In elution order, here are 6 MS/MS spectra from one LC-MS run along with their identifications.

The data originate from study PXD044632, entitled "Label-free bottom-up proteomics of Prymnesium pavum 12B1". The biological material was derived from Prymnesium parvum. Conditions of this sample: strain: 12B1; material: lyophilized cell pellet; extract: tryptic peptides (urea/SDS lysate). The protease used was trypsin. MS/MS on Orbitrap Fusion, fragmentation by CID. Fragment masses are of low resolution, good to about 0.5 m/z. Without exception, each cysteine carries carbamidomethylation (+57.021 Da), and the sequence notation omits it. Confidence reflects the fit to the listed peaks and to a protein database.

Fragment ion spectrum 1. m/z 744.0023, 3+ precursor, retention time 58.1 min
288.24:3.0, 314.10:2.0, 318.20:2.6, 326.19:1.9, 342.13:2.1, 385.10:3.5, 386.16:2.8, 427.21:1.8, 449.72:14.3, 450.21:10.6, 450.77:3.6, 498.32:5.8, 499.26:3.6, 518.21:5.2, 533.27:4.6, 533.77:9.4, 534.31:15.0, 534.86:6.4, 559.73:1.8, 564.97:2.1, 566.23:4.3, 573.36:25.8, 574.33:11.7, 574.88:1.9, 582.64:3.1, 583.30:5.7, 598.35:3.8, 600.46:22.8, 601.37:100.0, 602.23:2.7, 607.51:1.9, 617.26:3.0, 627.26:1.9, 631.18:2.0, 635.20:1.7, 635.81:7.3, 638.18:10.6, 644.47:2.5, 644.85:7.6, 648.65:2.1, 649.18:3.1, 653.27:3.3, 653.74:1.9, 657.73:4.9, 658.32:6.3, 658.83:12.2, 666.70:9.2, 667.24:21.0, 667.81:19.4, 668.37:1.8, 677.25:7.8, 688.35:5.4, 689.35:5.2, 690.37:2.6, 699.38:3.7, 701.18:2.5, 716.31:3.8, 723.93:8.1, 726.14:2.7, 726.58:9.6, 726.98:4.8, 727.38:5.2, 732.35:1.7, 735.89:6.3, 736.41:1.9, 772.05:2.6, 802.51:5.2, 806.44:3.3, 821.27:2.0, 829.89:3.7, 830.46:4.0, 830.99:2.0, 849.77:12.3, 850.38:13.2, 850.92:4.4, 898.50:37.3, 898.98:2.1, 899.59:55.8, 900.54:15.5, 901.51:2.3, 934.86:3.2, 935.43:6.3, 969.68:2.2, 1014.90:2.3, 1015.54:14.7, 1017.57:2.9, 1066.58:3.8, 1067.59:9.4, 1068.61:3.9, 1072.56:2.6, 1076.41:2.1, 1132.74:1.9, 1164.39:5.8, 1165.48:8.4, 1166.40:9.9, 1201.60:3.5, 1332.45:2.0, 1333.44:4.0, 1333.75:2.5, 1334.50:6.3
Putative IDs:
1) TTCAVSCHSCPAPLDPSLTR [99%]
Peak assignments:
449.72: y8++
533.27: b5+
533.77: y10++
573.36: y5+
574.33: y5+ isotope
667.24: b12++
688.35: y6+
849.77: y15++
898.50: y8+
898.98: y16++
969.68: y9+
1066.58: y10+
1164.39: b10+
1332.45: b12+

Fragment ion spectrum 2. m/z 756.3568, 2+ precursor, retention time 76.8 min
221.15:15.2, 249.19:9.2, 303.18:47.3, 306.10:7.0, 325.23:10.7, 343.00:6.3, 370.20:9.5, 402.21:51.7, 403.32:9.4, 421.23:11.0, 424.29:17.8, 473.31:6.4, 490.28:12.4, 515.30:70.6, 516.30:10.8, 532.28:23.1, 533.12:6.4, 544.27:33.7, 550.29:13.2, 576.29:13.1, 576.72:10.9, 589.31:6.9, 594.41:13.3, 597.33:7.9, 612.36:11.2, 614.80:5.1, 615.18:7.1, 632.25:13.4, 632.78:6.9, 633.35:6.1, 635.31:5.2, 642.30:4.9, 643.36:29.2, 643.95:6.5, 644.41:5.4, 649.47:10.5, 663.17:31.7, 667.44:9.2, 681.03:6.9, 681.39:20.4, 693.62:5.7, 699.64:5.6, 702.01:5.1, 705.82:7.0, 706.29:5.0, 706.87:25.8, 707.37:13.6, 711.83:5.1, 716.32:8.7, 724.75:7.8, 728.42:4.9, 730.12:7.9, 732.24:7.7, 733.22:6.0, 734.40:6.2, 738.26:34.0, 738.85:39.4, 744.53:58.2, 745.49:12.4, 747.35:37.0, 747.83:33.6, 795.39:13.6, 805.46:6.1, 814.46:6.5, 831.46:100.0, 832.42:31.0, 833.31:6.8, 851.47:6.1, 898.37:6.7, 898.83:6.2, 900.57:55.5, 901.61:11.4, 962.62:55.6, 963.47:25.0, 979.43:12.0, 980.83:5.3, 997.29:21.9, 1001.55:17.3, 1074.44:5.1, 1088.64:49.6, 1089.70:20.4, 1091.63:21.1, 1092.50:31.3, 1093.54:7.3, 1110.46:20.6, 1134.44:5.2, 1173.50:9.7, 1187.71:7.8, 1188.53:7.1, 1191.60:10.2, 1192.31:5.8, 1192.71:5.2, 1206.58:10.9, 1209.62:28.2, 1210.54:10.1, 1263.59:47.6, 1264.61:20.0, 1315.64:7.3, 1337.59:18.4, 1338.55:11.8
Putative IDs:
1) TFGDEMSTQLVQR [99%]
Peak assignments:
221.15: a2+
249.19: b2+
303.18: y2+
306.10: b3+
402.21: y3+
403.32: y3+ isotope
421.23: b4+
515.30: y4+
516.30: y4+ isotope
532.28: b5-H2O+
533.12: b5-H2O+ isotope
550.29: b5+
632.25: y11++
643.36: y5+
663.17: b6-H2O+
681.39: b6+
705.82: y12++
744.53: y6+
745.49: y6+ isotope
747.35: precursor-H2O++
814.46: y7-NH3+
831.46: y7+
832.42: y7+ isotope
962.62: y8+
963.47: y8+ isotope
979.43: b9-H2O+
997.29: b9+
1074.44: y9-NH3+
1091.63: y9+
1092.50: b10-H2O+
1110.46: b10+
1191.60: b11-H2O+
1206.58: y10+
1209.62: b11+
1210.54: b11+ isotope
1263.59: y11+
1264.61: y11+ isotope
1337.59: b12+
1338.55: b12+ isotope

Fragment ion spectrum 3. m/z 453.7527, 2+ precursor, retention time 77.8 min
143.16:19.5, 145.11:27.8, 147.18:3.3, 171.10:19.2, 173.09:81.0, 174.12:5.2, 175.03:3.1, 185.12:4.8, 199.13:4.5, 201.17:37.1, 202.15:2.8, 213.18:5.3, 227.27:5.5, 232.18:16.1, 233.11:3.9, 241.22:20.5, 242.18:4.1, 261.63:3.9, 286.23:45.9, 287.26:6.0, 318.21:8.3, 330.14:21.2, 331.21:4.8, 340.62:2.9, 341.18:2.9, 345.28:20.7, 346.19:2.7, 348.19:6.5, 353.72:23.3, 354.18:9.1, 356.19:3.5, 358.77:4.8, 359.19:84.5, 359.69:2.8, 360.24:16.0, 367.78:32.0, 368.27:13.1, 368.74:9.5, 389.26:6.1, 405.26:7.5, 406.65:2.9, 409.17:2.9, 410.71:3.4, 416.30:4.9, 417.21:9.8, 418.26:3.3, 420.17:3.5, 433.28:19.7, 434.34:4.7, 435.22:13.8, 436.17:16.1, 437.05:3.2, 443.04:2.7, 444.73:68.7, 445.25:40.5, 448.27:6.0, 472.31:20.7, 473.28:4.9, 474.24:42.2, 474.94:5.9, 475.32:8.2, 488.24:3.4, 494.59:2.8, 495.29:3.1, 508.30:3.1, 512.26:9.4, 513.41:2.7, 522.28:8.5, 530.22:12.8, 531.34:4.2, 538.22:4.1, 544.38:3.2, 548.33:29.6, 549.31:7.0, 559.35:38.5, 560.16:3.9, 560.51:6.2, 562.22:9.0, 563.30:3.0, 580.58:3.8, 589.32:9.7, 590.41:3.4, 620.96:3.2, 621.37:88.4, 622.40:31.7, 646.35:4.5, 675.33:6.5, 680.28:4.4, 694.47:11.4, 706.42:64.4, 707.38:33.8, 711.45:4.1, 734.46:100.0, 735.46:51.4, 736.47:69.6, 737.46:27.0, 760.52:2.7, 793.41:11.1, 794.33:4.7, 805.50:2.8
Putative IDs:
1) TALFELGR [98%]
Peak assignments:
145.11: a2+
173.09: b2+
232.18: y2+
286.23: b3+
345.28: y3+
367.78: y6++
433.28: b4+
434.34: b4+ isotope
444.73: precursor-H2O++
474.24: y4+
544.38: b5-H2O+
562.22: b5+
563.30: b5+ isotope
621.37: y5+
622.40: y5+ isotope
675.33: b6+
734.46: y6+
735.46: y6+ isotope
805.50: y7+

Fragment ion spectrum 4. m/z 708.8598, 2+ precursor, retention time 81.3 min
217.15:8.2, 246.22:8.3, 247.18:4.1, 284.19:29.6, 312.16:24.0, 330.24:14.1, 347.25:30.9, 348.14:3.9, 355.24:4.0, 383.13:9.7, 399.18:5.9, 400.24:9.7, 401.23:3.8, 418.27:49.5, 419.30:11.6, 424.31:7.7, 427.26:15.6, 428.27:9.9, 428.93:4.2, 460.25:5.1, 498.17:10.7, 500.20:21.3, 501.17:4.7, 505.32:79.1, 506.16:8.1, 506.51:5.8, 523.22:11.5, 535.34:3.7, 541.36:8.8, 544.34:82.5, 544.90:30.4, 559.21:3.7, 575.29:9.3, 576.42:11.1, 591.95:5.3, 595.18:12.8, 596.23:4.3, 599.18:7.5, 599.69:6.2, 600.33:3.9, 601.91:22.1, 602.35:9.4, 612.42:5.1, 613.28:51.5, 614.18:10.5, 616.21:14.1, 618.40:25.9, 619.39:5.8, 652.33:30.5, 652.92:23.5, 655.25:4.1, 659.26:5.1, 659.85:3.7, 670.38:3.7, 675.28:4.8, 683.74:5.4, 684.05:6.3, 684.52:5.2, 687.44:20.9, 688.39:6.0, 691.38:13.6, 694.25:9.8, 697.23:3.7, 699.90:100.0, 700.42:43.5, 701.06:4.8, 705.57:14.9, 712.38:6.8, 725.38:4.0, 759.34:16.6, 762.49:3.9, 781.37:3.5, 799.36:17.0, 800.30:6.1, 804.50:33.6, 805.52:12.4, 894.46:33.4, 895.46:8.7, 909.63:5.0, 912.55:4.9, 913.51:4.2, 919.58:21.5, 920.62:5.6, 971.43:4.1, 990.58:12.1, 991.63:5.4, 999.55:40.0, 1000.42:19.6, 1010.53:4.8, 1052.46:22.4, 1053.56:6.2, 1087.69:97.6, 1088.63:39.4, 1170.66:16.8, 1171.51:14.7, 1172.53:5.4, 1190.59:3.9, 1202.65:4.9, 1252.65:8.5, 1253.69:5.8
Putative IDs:
1) (ac)-ATDPADVSLSATVK [99%]
Peak assignments:
246.22: y2+
312.16: b3-H2O+
330.24: b3+ or y3-NH3+
347.25: y3+
399.18: a4+
400.24: y4-H2O+
418.27: y4+
419.30: y4+ isotope
427.26: b4+
460.25: y9++
498.17: b5+
505.32: y5+
506.16: y5+ isotope
544.34: y11++
595.18: b6-H2O+
601.91: y12++
613.28: b6+
614.18: b6+ isotope
618.40: y6+
619.39: y6+ isotope
652.33: y13++
687.44: y7-H2O+
694.25: b7-H2O+
699.90: precursor-H2O++
705.57: y7+
712.38: b7+
781.37: b8-H2O+
799.36: b8+
800.30: b8+ isotope
804.50: y8+
805.52: y8+ isotope
894.46: b9-H2O+
895.46: b9-H2O+ isotope
912.55: b9+
919.58: y9+
920.62: y9+ isotope
990.58: y10+
991.63: y10+ isotope
999.55: b10+
1000.42: b10+ isotope
1052.46: b11-H2O+
1053.56: b11-H2O+ isotope
1087.69: y11+
1088.63: y11+ isotope
1202.65: y12+
1252.65: b13-H2O+
1253.69: b13-H2O+ isotope

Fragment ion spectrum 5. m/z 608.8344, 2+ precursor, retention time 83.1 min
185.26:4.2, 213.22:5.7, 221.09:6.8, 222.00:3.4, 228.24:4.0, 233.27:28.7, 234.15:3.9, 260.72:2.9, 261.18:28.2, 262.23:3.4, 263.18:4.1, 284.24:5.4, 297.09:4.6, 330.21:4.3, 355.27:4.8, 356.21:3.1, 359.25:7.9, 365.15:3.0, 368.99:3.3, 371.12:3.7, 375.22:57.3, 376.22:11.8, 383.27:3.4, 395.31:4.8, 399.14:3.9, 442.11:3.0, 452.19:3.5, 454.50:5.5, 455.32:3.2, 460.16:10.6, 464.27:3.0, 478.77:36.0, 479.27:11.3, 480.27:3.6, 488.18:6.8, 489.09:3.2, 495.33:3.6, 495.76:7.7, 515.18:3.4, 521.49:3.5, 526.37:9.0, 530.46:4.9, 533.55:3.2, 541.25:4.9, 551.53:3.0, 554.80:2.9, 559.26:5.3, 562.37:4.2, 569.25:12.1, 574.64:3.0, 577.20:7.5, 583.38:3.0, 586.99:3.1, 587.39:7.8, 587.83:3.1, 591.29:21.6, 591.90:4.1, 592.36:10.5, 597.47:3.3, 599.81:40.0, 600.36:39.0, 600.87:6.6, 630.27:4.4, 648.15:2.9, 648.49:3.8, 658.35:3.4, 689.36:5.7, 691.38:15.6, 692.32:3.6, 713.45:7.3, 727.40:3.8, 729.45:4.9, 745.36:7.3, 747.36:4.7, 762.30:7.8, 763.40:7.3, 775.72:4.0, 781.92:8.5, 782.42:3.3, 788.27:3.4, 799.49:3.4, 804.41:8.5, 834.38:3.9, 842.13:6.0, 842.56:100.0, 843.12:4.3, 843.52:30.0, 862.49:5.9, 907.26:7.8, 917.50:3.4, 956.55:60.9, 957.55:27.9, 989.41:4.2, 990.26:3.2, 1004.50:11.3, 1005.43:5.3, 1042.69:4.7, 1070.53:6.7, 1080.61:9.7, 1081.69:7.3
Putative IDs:
1) FLNPSAVEALR [99%]
Peak assignments:
233.27: a2+
261.18: b2+
359.25: y3+
375.22: b3+
376.22: b3+ isotope
478.77: y9++
526.37: y10-H2O++
559.26: b5+
587.39: y5+
599.81: precursor-H2O++
630.27: b6+
658.35: y6+
727.40: y7-H2O+
729.45: b7+
745.36: y7+
842.56: y8+
956.55: y9+
957.55: y9+ isotope

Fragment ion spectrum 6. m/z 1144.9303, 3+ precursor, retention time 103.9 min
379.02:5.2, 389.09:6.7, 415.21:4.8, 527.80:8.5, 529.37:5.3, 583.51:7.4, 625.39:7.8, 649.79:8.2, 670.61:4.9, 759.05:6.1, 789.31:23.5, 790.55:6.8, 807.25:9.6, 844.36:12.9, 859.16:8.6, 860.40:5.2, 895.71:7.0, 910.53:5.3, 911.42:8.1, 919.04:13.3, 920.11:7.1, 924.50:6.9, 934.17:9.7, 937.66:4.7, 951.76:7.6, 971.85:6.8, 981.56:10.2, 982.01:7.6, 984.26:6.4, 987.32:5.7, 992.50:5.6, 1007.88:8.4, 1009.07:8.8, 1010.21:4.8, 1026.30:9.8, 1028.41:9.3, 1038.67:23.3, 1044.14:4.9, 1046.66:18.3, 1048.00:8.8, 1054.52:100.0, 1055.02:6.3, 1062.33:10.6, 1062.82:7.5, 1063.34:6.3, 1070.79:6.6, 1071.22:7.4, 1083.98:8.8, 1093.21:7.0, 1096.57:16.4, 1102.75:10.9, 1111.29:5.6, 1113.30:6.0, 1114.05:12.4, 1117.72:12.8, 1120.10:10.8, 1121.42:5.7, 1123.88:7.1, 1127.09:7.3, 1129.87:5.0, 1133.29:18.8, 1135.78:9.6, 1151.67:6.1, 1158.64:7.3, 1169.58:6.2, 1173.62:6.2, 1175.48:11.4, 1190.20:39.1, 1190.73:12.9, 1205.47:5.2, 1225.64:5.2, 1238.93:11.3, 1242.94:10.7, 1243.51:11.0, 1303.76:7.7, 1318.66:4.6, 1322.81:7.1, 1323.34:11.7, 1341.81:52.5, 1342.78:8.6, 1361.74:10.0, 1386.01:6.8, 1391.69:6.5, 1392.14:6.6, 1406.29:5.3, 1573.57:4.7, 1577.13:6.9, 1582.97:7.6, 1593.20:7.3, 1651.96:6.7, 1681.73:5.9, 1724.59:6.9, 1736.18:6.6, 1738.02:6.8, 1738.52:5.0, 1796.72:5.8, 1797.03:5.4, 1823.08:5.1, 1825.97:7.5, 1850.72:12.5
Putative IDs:
1) IKEVIPSCDVTVPVLSIGGGELDPPAPSAQSATK [90%]
Peak assignments:
527.80: y11++
583.51: b5+
789.31: y8+
910.53: b8-NH3+
1046.66: y22++
1054.52: y11+
1096.57: y23++
1169.58: y12+
1190.20: b23++
1225.64: b11-NH3+
1238.93: b24++
1322.81: b26++
1341.81: b12+
1342.78: b12+ isotope
1738.02: b16+